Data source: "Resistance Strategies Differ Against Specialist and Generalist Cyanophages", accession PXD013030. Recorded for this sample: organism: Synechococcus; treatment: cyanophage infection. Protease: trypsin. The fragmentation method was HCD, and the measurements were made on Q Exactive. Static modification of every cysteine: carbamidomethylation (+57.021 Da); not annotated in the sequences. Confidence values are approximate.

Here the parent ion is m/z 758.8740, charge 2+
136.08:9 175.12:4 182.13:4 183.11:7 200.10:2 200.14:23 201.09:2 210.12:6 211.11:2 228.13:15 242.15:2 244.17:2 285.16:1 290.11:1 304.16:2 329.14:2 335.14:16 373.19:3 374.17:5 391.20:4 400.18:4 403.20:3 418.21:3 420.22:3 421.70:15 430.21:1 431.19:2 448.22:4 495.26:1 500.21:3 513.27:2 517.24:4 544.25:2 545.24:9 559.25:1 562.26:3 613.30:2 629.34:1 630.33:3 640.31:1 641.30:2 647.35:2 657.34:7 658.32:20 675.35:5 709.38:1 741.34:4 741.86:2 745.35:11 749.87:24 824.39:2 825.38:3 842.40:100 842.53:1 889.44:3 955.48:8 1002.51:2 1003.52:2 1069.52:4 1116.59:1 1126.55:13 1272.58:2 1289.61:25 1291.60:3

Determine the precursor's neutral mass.
1515.733 Da; that is (m/z − 1.00728) times 2.

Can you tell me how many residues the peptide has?
It has 13 residues.

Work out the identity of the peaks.
* 175.12 = y1
* 304.16 = y2
* 418.21 = y3
* 745.35 = y6
* 842.40 = y7
* 421.70 = y7 2+
* 955.48 = y8
* 1069.52 = y9
* 1126.55 = y10
* 1289.61 = y11
* 228.13 = b2
* 391.20 = b3
* 448.22 = b4
* 562.26 = b5
* 675.35 = b6
* 824.39 = y7-H2O
* 825.38 = y7-NH3
* 1272.58 = y11-NH3
* 210.12 = b2-H2O
* 211.11 = b2-NH3
* 373.19 = b3-H2O
* 374.17 = b3-NH3
* 430.21 = b4-H2O
* 431.19 = b4-NH3
* 544.25 = b5-H2O
* 545.24 = b5-NH3
* 657.34 = b6-H2O
* 658.32 = b6-NH3
* 200.14 = a2
* 420.22 = a4
* 647.35 = a6
* 749.87 = parent-H2O 2+
* 285.16 = internal GNL
* 335.14 = internal YGN
* 136.08 = Imm-Y

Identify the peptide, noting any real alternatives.
QVYGNLPPTENER
Chance of being right: 0.99

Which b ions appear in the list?
b2, b3, b4, b5 and b6.

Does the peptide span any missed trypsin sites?
Zero.

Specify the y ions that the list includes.
y1, y2, y3, y6, y7, y8, y9, y10 and y11.

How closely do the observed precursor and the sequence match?
Compared with the calculated m/z (758.8732), the error amounts to +1.1 ppm.